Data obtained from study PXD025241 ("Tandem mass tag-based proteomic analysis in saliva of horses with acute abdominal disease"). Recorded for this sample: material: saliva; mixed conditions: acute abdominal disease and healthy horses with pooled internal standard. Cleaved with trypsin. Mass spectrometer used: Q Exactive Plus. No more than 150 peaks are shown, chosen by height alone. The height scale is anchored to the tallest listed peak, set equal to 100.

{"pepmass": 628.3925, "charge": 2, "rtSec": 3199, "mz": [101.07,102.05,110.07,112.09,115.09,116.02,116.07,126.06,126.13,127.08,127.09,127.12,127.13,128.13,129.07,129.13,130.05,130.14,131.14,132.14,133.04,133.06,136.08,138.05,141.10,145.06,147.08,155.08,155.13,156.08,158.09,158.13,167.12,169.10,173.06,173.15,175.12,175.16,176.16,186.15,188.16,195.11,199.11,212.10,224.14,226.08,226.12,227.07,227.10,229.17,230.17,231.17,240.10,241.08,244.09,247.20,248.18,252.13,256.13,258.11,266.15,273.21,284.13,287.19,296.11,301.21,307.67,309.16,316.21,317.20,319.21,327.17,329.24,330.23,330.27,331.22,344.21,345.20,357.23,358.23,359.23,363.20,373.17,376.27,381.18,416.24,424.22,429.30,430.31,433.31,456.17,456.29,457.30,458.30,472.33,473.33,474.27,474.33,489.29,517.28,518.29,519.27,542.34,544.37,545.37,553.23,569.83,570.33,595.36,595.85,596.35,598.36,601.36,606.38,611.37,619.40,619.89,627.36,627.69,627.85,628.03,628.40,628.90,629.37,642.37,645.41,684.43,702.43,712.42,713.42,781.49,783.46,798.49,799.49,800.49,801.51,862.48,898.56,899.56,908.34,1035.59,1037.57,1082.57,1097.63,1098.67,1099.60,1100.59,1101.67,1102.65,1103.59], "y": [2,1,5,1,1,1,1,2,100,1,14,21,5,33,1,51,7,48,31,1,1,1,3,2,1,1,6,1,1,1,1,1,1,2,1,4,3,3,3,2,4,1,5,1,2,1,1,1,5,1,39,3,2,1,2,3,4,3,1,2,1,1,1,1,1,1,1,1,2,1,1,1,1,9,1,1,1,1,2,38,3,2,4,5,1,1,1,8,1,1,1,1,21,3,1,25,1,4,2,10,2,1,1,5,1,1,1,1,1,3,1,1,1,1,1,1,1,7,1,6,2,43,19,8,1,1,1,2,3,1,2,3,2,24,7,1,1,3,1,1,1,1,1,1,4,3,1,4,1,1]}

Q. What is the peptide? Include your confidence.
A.
1) [TMT6plex]-QVPGTAPK[TMT6plex] (0.99)

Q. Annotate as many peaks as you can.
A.
| m/z | ion |
|---|---|
| 101.07 | Imm-Q |
| 126.13 | reporter ion |
| 127.09 | internal PG-CO |
| 127.12 | reporter ion |
| 127.13 | reporter ion |
| 128.13 | reporter ion |
| 129.13 | reporter ion |
| 130.14 | reporter ion |
| 131.14 | reporter ion |
| 132.14 | reporter ion isotope |
| 141.10 | internal AP-CO |
| 155.08 | internal PG |
| 169.10 | internal AP |
| 230.17 | cleaved tag |
| 231.17 | cleaved tag isotope |
| 256.13 | internal PGT |
| 327.17 | internal PGTA |
| 330.23 | a1 |
| 358.23 | b1 |
| 359.23 | b1 isotope |
| 376.27 | y1 |
| 424.22 | internal PGTAP |
| 429.30 | a2 |
| 430.31 | a2 isotope |
| 457.30 | b2 |
| 458.30 | b2 isotope |
| 473.33 | y2 |
| 474.33 | y2 isotope |
| 544.37 | y3 |
| 545.37 | y3 isotope |
| 611.37 | b4 |
| 628.40 | parent^2 |
| 628.90 | parent^2 isotope |
| 645.41 | y4 |
| 684.43 | y5-H2O |
| 702.43 | y5 |
| 712.42 | b5 |
| 713.42 | b5 isotope |
| 783.46 | b6 |
| 799.49 | y6 |
| 800.49 | y6 isotope |
| 898.56 | y7 |
| 899.56 | y7 isotope |

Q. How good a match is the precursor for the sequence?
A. Calc. m/z 628.3924, error +0.2 ppm.

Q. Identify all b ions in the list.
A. b1, b2, b4, b5 and b6.

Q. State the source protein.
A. Immmunoglobulin lambda light chain variable region (IGL, A0A0A1E556), residues 59 to 66.